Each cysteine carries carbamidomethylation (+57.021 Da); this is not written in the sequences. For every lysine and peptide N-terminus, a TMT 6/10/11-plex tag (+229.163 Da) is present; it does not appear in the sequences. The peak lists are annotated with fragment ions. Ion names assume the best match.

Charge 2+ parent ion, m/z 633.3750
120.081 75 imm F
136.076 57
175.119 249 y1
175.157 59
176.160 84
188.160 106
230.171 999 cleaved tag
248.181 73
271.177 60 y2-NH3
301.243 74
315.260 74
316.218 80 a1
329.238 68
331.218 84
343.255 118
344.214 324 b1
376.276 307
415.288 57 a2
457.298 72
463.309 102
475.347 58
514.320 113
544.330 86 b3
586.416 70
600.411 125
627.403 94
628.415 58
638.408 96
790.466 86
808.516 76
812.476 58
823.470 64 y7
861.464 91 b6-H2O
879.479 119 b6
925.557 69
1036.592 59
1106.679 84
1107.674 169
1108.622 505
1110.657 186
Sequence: NVTFTSVIR (99%)
Modifications: only the fixed ones
Calculated mass: 1264.7342 Da
Precursor mass error: +1.0 ppm
Intensity explained: 41%
Cleavages seen: 5 of 8
Protein's organism: Homo sapiens

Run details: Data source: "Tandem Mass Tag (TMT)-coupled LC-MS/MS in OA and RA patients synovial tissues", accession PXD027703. The biological source of the sample is Homo sapiens. Enzyme used for proteolysis: trypsin. Recorded with HCD fragmentation (instrument: Q Exactive).